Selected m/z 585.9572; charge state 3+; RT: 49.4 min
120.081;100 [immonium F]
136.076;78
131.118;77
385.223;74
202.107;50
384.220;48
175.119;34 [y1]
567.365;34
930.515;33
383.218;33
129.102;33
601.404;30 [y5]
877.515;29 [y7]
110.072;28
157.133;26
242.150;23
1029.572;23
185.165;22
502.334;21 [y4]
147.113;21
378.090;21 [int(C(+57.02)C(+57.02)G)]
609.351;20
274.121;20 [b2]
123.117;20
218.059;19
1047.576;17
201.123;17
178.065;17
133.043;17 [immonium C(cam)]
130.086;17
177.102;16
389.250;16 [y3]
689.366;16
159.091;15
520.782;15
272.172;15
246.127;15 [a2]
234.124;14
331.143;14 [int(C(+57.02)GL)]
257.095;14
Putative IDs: {"LC(+57.02)C(+57.02)GLSM(+57.02)FEVILTR": "20%", "(+57.02)-LC(+57.02)C(+57.02)GLSMFEVILTR": "10%"}
Too few site-determining ions to place the modification firmly.
Precursor neutral mass: 1754.850 Da

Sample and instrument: organism=Homo sapiens. Conditions of this sample: strain: HEK293T; material: cells; genotype: Flag empty vector; treatment: pull-down control (Flag empty vector); extract: anti-Flag immunoprecipitate. Digestion: trypsin. Spectra from Q Exactive, fragmentation method HCD.